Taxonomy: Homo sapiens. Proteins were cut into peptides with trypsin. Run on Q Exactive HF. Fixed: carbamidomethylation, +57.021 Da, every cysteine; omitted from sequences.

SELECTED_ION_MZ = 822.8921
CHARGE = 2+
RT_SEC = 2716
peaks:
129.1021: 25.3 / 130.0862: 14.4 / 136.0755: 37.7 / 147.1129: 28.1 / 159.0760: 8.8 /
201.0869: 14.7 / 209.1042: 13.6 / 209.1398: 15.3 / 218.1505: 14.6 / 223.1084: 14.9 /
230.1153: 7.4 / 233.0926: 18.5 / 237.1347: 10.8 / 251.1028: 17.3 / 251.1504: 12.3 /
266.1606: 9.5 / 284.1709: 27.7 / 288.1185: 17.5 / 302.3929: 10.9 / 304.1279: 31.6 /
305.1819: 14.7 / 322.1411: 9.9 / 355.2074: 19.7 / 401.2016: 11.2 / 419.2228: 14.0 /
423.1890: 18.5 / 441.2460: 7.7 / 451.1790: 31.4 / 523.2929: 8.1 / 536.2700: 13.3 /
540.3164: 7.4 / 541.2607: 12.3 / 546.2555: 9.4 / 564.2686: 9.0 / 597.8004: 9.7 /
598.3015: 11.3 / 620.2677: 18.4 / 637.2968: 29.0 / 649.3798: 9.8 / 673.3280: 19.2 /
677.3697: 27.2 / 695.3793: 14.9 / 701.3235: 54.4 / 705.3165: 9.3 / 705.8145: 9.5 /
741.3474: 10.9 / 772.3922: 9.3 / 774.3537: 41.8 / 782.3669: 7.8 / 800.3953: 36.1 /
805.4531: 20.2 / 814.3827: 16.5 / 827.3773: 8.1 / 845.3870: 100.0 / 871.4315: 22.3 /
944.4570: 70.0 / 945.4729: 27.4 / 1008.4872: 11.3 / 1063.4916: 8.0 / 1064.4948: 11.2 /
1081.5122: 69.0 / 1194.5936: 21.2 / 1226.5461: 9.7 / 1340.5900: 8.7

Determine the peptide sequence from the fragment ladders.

For the precursor at m/z 822.8921 in charge state 2+, the neutral mass is 1643.770 Da.

y series | from C-terminus | start H2O + H+ (19.018):
y1 147.1129: +128.0951 = K
y2 218.1505: +71.0376 = A
y3 305.1819: +87.0314 = S
y4 419.2228: +114.0409 = N
y? 637.2968: +218.0740 = possibly A + M(+15.99), or M + S (order not shown)
y? 774.3537: +137.0569 = H
y? 845.3870: +71.0333 = A
y? 944.4570: +99.0700 = V
y? 1081.5122: +137.0552 = H
y? 1194.5936: +113.0814 = L/I
From the last y ion to the whole peptide (MH+): 450.18 = a stretch that the mass alone does not identify

b-ion series, N-terminus onward, starting at 1.007 (a proton):
b2 251.1028: +250.0955 = possibly S + Y (order not shown)
b3 322.1411: +71.0383 = A
b4 451.1790: +129.0379 = E
b5 564.2686: +113.0896 = L/I
b6 701.3235: +137.0549 = H
b7 800.3953: +99.0718 = V
b8 871.4315: +71.0362 = A
b9 1008.4872: +137.0557 = H
b? 1226.5461: +218.0589 = possibly A + M(+15.99), or M + S (order not shown)
b? 1340.5900: +114.0439 = N
Subtract the last b ion from the whole peptide (MH+, less water): 286.18 = a stretch that the mass alone does not identify

That gives (250.0955 Da)AELHVAH(218.0589 Da)NSAK; these steps do not settle the rest. L = Leu or Ile.

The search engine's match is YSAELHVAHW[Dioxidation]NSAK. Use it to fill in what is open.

YS weighs 250.095, for the gap of 250.0955.
W[Dioxidation] weighs 218.069, for the gap of 218.0589.
The whole peptide comes to 1643.769 Da, against 1643.770 measured.

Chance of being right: 90%
Matched peaks: 129.1021 y1-H2O; 130.0862 y1-NH3; 136.0755 immonium Y; 147.1129 y1; 159.0760 int(SA); 201.0869 int(AE); 209.1042 int(AH); 209.1398 int(HV-CO); 218.1505 y2; 223.1084 a2; 233.0926 b2-H2O; 237.1347 int(HV); 251.1028 b2; 251.1504 int(LH); 288.1185 int(SAE); 304.1279 b3-H2O; 305.1819 y3; 322.1411 b3; 401.2016 int(SAEL); 419.2228 y4; 423.1890 a4; 451.1790 b4; 536.2700 a5; 541.2607 y9²⁺; 546.2555 b5-H2O; 564.2686 b5; 597.8004 y10²⁺; 598.3015 y10²⁺ isotope; 620.2677 y5-NH3; 637.2968 y5; 673.3280 a6; 701.3235 b6; 705.3165 b12-H2O²⁺; 705.8145 b12-NH3²⁺; 741.3474 y13²⁺; 772.3922 a7; 774.3537 y6; 800.3953 b7; 814.3827 prec-NH3²⁺; 827.3773 y7-H2O; 845.3870 y7; 871.4315 b8; 944.4570 y8; 1008.4872 b9; 1063.4916 y9-H2O; 1064.4948 y9-NH3; 1081.5122 y9; 1194.5936 y10; 1226.5461 b10; 1340.5900 b11